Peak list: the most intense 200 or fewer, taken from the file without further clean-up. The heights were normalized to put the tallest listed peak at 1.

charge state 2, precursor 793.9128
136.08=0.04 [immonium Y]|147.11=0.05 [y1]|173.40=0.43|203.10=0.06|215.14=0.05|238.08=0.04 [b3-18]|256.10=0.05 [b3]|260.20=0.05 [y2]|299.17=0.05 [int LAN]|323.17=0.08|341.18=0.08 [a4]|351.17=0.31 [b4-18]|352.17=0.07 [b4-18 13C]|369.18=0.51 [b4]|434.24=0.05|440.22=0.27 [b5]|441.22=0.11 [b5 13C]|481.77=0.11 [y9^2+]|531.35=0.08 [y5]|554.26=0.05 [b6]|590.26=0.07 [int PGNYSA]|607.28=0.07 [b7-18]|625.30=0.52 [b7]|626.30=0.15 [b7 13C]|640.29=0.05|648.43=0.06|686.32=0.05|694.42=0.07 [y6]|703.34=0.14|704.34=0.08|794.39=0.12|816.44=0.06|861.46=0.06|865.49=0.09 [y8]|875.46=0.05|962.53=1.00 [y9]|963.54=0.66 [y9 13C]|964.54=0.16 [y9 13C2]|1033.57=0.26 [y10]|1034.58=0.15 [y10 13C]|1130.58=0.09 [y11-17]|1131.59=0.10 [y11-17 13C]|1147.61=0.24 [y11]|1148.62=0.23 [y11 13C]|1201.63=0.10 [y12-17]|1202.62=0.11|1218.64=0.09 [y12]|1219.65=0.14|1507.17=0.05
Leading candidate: AN[-17.0265]SLANAPGNYSAIIK [70%]

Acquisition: Sampled organism(s): Ferrimicrobium acidiphilum DSM 19497. The sample: strain: DSM 19497; material: cells. The sample was digested using trypsin. MS instrument: Orbitrap Fusion | fragmentation: HCD.